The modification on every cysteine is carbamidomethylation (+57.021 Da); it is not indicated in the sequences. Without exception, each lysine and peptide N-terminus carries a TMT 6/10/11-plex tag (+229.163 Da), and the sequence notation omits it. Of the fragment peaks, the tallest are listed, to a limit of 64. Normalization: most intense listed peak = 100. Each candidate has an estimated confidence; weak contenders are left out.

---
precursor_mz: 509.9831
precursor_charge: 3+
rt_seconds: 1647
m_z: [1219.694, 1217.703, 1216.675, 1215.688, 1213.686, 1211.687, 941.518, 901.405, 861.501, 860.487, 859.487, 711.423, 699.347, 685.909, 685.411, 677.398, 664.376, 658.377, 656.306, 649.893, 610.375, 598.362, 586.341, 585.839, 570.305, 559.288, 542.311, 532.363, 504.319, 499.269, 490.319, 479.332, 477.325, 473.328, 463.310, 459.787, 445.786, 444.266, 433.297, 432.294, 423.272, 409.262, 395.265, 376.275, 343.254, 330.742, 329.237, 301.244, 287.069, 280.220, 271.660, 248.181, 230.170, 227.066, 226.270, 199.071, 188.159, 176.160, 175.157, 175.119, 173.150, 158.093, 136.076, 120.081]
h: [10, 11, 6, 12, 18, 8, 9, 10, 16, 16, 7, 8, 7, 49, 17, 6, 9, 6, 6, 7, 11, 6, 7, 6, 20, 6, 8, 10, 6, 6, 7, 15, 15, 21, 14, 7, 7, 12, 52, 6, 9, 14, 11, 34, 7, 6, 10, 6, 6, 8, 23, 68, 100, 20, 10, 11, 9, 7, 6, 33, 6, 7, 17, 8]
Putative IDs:
- KTETFSK	strong, 90%
Mods: only the fixed ones | Elemental formula: C61[13C]12H121N12[15N]3O19 | Monoisotopic mass: 1526.9277 Da | Error: -0.1 ppm | Matched intensity: 23% | Bonds covered: 5 of 6 | Measured neutral mass: 1526.927 Da | Order taken from the database: T2-E3
Ion assignments: [(230.170, "intact tag"), (376.275, "y1"), (463.310, "y2"), (409.262, "b3++"), (610.375, "y3"), (941.518, "y6"), (711.423, "y4"), (120.081, "F immonium"), (459.787, "b4++")]

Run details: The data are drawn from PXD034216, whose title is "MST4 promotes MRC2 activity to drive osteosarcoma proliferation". Species: Homo sapiens. Conditions of this sample: strain: SaOS-2; material: osteosarcoma cells; tmt mix: MST4 overexpression and empty vector control, three replicates each. Proteins were cut into peptides with trypsin. Which instrument and fragmentation? Orbitrap Fusion and HCD.